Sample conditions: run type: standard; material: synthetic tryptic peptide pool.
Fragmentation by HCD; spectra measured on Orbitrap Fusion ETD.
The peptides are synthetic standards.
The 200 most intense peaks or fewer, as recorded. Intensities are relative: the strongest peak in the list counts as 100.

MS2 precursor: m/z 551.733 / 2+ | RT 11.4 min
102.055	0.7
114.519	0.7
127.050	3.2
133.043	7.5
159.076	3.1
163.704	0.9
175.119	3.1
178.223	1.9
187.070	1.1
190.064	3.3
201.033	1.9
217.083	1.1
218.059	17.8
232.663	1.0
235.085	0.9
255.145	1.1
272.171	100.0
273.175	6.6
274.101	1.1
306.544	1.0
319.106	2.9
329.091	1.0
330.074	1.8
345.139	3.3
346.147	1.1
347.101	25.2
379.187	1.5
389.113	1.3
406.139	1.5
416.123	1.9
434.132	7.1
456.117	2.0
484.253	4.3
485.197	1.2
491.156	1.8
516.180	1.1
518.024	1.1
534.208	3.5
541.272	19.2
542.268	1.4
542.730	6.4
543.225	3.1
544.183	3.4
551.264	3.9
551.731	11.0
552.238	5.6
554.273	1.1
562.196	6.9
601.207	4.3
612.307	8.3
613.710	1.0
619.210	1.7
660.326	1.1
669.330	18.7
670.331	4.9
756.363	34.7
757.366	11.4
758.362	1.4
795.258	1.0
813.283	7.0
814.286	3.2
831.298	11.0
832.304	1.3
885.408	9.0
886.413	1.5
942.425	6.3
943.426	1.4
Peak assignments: 175.119 [y1 +R], 272.171 [y2 +P], 484.253 [y4 +PD], 541.272 [y5 +G], 612.307 [y6 +A], 669.330 [y7 +G], 756.363 [y8 +S], 885.408 [y9 +E], 942.425 [y10 +G], 218.059 [b2 +C(cam)G], 347.101 [b3 +E], 434.132 [b4 +S], 491.156 [b5 +G], 562.196 [b6 +A], 619.210 [b7 +G], 831.298 [b9 +PD], 255.145 [y2-NH3], 329.091 [b3-H2O], 416.123 [b4-H2O], 544.183 [b6-H2O], 601.207 [b7-H2O], 813.283 [b9-H2O], 133.043 [a1], 190.064 [a2], 319.106 [a3], 406.139 [a4], 542.730 [parent-H2O 2+], 543.225 [parent-NH3 2+], 551.731 [parent 2+], 159.076 [int. GE-CO], 187.070 [int. GE], 217.083 [int. ES], 274.101 [int. GES], 345.139 [int. ESGA], 102.055 [immonium E], 273.175 [y2 13C], 346.147 [int. ESGA 13C], 542.268 [y5 13C], 552.238 [parent 2+ 13C], 670.331 [y7 13C], 757.366 [y8 13C], 758.362 [y8 13C2], 814.286 [b9-H2O 13C], 832.304 [b9 13C], 886.413 [y9 13C], 943.426 [y10 13C]
Sequence: C(cam)GESGAGPDPR (99%)
Chemical formula: C42H67N15O18S | Cleavages seen: 9 of 10